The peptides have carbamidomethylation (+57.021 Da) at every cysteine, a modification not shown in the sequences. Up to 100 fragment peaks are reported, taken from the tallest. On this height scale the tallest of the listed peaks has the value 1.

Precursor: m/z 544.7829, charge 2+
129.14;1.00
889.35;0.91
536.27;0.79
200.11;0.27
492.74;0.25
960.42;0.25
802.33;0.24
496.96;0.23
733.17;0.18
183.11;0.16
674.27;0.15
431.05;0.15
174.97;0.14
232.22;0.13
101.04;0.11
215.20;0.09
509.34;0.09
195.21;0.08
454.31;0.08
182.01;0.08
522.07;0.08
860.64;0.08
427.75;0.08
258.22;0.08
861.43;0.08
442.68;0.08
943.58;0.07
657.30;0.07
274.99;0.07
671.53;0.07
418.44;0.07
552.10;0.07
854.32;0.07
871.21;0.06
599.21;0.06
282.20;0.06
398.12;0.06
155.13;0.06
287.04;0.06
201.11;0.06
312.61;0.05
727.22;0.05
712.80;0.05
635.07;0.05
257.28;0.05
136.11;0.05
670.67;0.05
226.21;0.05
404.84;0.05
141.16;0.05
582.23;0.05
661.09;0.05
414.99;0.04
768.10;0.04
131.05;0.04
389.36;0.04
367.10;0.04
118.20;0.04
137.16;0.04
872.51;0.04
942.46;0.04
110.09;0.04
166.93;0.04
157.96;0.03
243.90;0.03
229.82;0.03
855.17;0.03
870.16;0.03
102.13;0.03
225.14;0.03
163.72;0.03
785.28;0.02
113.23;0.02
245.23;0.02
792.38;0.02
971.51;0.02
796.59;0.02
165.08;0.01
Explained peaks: 101.04 a1+, 174.97 y1+, 182.01 b2-H2O+, 183.11 b2-NH3+, 200.11 b2+, 232.22 y2+, 287.04 b3+, 398.12 b4-NH3+, 657.30 y5-NH3+, 674.27 y5+, 785.28 y6-NH3+, 802.33 y6+, 889.35 y7+, 942.46 y8-H2O+, 960.42 y8+
Putative IDs:
#1 KASQQQWGR	0.99
Elemental formula: C46H73N17O14
Explained intensity: 33%
Bond coverage: 6 of 8
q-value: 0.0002
Stretches of unproven order: Q5-W7

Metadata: Proteolysis was carried out with trypsin. Instrument = Orbitrap Fusion Lumos. Fragment tolerance: 0.5 m/z.